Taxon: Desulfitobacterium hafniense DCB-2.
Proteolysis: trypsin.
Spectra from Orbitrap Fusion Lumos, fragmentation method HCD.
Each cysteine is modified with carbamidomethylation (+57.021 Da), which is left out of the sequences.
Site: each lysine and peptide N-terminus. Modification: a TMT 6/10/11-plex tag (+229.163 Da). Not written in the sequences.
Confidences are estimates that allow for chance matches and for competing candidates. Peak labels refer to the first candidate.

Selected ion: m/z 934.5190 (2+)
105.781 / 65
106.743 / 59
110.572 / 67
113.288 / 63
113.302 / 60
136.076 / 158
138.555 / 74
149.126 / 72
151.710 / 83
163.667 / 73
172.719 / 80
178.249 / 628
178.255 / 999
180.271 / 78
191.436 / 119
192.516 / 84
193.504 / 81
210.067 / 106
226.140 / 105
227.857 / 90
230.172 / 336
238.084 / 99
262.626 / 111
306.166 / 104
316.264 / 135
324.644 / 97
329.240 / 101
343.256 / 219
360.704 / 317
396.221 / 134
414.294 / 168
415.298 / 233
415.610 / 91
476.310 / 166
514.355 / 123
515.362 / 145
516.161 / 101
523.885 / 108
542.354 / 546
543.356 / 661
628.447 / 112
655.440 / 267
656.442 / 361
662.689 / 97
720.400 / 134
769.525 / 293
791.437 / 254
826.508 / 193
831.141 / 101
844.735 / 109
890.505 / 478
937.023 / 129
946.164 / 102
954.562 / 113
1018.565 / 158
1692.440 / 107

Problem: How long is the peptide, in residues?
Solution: It contains 15 residues.

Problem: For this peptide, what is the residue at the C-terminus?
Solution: Leucine or isoleucine, i.e. L/I.

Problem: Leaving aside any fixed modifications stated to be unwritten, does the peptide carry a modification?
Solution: Yes. To be listed: oxidation on M4.

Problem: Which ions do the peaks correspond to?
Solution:
| m/z | ion |
|---|---|
| 136.08 | imm Y |
| 230.17 | cleaved tag |
| 329.24 | b1 |
| 415.30 | y4 |
| 476.31 | b2 |
| 720.40 | b4 |
| 791.44 | b5 |
| 826.51 | b6-64 |
| 890.51 | b6 |
| 954.56 | b7-64 |
| 1018.57 | b7 |

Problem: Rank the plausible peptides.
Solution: VFPM[+15.9949]AVQYNASLIGL (confidence 95%); alternatively VFP[+15.9949]MAVQYNASLIGL (confidence 5%)
These differ only in where the modification sits.

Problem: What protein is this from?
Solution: Dihydropteroate synthase DHPS (Dhaf_2792, B8FX97), residues 110 to 124.

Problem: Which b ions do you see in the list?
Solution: b1, b2, b4, b5, b6 and b7.

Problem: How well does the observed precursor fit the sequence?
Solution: The expected m/z is 934.5131, making the error +6.3 ppm.